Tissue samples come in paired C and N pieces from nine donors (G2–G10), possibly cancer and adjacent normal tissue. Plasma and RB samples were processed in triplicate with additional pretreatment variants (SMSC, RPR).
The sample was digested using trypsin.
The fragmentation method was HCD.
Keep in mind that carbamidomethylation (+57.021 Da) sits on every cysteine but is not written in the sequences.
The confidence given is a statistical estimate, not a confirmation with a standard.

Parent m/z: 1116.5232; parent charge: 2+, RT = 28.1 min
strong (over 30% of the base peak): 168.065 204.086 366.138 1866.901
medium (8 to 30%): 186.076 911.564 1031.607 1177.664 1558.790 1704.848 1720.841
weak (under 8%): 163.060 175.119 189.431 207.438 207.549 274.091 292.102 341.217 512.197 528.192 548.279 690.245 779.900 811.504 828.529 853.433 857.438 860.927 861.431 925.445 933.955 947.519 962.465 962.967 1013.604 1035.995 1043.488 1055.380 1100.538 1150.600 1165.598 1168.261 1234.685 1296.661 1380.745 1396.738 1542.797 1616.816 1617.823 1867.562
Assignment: LLNLTVR with an N-glycan of about 1404 Da, composition not settled
P(correct): 0.90
Neutral mass: 2231.032 Da
Marked peaks: 175.119 y1 | 341.217 b3 | 168.065 ox HexNAc-2H2O | 186.076 ox HexNAc-H2O | 204.086 ox HexNAc | 366.138 ox HexHexNAc | 512.197 ox HexHexNAcFuc | 528.192 ox Hex2HexNAc | 779.900 Y4^2+ | 828.529 Y0 | 860.927 Y5^2+ | 1031.607 Y1 | 1177.664 Y1+Fuc | 1234.685 Y2 | 1380.745 Y2+Fuc | 1396.738 Y3 | 1558.790 Y4 | 1720.841 Y5 | 861.431 Y5^2+ 13C